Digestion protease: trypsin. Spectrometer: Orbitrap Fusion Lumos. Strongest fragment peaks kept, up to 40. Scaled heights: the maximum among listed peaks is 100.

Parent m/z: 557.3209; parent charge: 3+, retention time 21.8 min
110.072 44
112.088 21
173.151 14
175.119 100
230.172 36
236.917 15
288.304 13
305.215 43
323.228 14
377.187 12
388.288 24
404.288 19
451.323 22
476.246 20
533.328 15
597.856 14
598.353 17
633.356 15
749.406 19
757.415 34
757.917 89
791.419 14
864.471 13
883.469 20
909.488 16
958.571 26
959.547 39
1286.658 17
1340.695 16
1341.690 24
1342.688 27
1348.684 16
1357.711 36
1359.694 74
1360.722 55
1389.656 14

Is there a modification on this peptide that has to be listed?
Yes, the following: a TMTpro tag on the N-terminus and a TMTpro tag on K4.

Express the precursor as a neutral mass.
Computed: 1668.941 Da. Method: (m/z − 1.00728) × 3.

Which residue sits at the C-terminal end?
Residue: arginine (R).

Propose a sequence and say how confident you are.
[TMTpro]-VNDK[TMTpro]EVSDR (99%)

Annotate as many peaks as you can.
112.088: R-NH3 immonium
175.119: y1
305.215: tag ion
404.288: b1
476.246: y4
533.328: b4^2+
597.856: b5^2+
598.353: b5^2+ isotope
633.356: b3